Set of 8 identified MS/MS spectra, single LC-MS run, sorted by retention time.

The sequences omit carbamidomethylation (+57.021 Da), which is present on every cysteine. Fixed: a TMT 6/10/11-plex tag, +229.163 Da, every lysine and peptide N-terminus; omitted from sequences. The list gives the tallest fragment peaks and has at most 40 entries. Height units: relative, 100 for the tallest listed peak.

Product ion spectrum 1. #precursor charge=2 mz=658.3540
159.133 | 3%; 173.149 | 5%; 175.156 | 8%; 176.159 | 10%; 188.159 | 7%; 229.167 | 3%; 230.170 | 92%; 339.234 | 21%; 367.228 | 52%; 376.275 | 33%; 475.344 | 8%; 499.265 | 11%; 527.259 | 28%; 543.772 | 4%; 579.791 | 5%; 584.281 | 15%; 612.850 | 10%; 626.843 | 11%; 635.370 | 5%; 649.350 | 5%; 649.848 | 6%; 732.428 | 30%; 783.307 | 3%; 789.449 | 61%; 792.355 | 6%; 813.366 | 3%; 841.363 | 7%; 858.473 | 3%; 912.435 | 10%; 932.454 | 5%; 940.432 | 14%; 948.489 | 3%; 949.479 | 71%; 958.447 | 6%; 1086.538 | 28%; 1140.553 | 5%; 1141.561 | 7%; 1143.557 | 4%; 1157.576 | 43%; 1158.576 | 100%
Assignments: {"230.170": "tag ion", "339.234": "a1", "367.228": "b1", "376.275": "y1", "475.344": "y2", "499.265": "a2", "527.259": "b2", "584.281": "b3", "635.370": "y3", "649.350": "p-H2O^2", "649.848": "p-H2O^2 iso1", "732.428": "y4", "789.449": "y5", "813.366": "a5", "841.363": "b5", "912.435": "a6", "932.454": "y6-NH3", "940.432": "b6", "949.479": "y6"}
Best candidate: HCGPCVK, probability 99%
Precursor error: -0.6 ppm
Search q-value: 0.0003

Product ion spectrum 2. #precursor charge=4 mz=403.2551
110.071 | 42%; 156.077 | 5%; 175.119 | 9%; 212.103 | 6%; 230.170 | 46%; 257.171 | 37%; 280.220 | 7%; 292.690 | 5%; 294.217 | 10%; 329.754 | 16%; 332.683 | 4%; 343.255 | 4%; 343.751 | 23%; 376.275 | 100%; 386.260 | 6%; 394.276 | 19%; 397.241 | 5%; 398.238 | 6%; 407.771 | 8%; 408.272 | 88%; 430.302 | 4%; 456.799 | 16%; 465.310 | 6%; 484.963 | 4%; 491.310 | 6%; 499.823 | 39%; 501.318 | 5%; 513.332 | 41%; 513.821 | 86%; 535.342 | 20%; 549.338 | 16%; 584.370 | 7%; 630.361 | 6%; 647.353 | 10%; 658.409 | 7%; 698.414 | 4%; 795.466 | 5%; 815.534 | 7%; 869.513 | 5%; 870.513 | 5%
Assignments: {"110.071": "immonium H", "212.103": "internal-PN", "230.170": "tag ion", "257.171": "y2^2", "292.690": "y3^2", "294.217": "b1^2", "343.751": "b2^2", "376.275": "y1", "398.238": "y5^2", "408.272": "b3^2", "456.799": "b4^2", "513.332": "y2", "513.821": "b5^2", "549.338": "b6^2", "584.370": "y3", "698.414": "y4", "795.466": "y5", "815.534": "b3"}
Best candidate: KVEPNAHK, probability 99%
Precursor error: -0.4 ppm
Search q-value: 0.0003

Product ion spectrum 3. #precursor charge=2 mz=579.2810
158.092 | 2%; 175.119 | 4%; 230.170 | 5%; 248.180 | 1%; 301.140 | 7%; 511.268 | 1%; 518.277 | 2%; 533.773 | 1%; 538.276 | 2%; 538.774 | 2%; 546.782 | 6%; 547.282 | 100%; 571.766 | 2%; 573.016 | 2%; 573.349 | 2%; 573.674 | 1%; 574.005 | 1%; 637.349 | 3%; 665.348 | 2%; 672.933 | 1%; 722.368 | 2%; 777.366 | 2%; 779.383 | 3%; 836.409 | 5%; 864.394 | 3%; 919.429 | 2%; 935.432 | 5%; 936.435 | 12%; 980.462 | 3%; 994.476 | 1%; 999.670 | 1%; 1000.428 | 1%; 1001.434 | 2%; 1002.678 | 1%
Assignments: {"158.092": "y1-NH3", "175.119": "y1", "230.170": "tag ion", "518.277": "b4", "547.282": "p-CH4SO^2", "637.349": "a5", "665.348": "b5", "722.368": "b6", "777.366": "y9-CH4SO", "779.383": "b7", "836.409": "b8"}
Best candidate: SGGSFGGGM[+15.9949]R, probability 90%
Precursor error: -2.0 ppm
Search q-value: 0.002

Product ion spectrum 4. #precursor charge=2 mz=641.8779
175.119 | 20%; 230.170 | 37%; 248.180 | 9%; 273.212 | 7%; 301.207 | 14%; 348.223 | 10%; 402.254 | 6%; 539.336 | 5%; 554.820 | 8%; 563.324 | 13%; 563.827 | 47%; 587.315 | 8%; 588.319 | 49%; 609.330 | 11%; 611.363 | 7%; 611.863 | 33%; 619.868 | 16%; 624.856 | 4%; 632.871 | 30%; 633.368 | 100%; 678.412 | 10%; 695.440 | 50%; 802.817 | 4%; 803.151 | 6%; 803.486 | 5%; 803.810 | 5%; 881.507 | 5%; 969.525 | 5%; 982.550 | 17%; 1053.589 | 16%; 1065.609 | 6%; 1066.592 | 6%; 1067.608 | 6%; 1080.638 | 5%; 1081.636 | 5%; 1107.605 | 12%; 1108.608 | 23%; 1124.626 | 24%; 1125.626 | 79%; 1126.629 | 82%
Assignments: {"175.119": "y1", "230.170": "tag ion", "273.212": "a1", "301.207": "b1", "402.254": "b2", "554.820": "b6^2", "588.319": "b4", "632.871": "p-H2O^2", "633.368": "p-NH3^2", "678.412": "y3-NH3", "695.440": "y3", "881.507": "y5", "982.550": "y6"}
Best candidate: ATADYKR, probability 95%
Precursor error: -2.7 ppm
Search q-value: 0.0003

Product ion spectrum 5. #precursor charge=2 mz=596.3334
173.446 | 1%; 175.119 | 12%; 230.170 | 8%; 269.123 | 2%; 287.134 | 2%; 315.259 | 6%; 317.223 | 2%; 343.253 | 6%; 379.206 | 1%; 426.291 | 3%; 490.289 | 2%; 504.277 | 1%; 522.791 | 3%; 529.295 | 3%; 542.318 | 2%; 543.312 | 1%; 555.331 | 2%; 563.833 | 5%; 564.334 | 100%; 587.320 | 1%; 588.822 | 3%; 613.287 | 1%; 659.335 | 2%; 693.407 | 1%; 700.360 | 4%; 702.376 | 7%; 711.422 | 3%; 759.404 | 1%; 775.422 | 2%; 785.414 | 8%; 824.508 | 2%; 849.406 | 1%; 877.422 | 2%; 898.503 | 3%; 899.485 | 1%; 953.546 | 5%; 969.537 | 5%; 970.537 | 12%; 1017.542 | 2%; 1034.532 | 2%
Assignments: {"175.119": "y1", "230.170": "tag ion", "287.134": "y2-NH3", "315.259": "a1", "343.253": "b1", "426.291": "b2-CH4SO", "490.289": "b2", "504.277": "y4", "564.334": "p-CH4SO^2", "702.376": "y6", "711.422": "b5-CH4SO", "775.422": "b5", "785.414": "y7-CH4SO", "824.508": "b6-CH4SO", "849.406": "y7", "953.546": "b7-CH4SO", "1017.542": "b7"}
Best candidate: LM[+15.9949]PTSLER, probability 99%
Precursor error: -0.8 ppm
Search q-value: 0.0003

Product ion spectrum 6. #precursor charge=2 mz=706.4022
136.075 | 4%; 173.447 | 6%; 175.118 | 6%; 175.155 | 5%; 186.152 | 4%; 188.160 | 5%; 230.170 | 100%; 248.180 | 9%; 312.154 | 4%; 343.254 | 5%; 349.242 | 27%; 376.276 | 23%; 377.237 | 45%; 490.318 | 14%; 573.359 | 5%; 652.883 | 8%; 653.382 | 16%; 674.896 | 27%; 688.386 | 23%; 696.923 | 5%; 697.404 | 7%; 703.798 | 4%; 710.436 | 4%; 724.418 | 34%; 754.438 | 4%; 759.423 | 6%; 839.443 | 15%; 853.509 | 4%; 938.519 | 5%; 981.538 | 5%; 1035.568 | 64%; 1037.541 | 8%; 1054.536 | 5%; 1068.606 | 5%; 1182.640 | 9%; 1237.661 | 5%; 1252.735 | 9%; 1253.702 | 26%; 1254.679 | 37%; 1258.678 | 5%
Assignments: {"136.075": "immonium Y", "230.170": "tag ion", "312.154": "internal-PVD", "349.242": "a1", "376.276": "y1", "377.237": "b1", "490.318": "y2", "573.359": "b3", "653.382": "y3", "688.386": "b4", "724.418": "y4", "759.423": "b5", "839.443": "y5", "938.519": "y6", "1035.568": "y7"}
Best candidate: FPVDAYNK, probability 99%
Precursor error: -1.0 ppm
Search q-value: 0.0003

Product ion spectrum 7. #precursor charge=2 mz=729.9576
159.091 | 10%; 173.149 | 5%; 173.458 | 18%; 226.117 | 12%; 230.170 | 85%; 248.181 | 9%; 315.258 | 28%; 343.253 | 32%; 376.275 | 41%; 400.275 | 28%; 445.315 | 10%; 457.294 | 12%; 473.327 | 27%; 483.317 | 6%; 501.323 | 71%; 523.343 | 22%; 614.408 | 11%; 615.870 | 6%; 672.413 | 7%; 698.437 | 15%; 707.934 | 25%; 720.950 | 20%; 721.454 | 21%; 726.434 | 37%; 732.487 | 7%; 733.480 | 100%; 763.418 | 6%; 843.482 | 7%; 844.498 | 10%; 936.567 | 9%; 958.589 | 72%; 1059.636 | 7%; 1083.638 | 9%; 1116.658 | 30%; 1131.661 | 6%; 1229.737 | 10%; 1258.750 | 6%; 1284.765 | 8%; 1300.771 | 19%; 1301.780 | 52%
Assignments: {"226.117": "internal-PQ", "230.170": "tag ion", "315.258": "a1", "343.253": "b1", "376.275": "y1", "400.275": "b2", "473.327": "a3", "483.317": "b3-H2O", "501.323": "b3", "523.343": "y2", "698.437": "a5", "720.950": "p-H2O^2", "721.454": "p-H2O^2 iso1", "726.434": "b5", "733.480": "y4", "936.567": "b7", "958.589": "y6", "1059.636": "y7", "1083.638": "b8", "1116.658": "y8"}
Best candidate: IGTPQPLFK, probability 99%
Precursor error: -0.4 ppm
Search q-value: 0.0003

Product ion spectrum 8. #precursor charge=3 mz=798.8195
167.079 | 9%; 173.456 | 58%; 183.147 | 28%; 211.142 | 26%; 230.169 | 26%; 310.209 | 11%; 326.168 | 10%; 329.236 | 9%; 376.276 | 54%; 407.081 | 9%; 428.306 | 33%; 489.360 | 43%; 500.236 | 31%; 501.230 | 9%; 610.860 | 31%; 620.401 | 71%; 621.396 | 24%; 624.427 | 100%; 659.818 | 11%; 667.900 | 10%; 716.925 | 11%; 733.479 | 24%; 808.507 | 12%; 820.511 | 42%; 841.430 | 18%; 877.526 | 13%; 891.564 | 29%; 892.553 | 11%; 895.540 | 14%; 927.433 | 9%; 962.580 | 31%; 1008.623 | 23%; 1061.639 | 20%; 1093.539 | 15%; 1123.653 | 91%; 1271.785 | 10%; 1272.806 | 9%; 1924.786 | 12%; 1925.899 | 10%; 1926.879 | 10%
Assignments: {"183.147": "internal-PI-CO", "211.142": "internal-PI", "230.169": "tag ion", "310.209": "internal-PIV", "326.168": "internal-IDP", "329.236": "b1", "376.276": "y1", "428.306": "b2", "489.360": "y2", "620.401": "y3", "624.427": "b4", "733.479": "y4", "808.507": "b6", "820.511": "y5", "877.526": "b7-H2O", "891.564": "y6", "895.540": "b7", "962.580": "y7", "1008.623": "b8", "1061.639": "y8", "1123.653": "b9", "1271.785": "y10"}
Best candidate: VVPVPSSIDPIVAASIMLK, probability 99%
Precursor error: -0.3 ppm
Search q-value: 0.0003

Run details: The sample was taken from Arabidopsis thaliana. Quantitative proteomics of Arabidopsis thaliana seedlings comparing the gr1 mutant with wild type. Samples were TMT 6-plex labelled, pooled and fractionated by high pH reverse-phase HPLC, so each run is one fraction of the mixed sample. Recorded for this sample: material: seedling. enzyme=trypsin. Acquired on Q Exactive with HCD.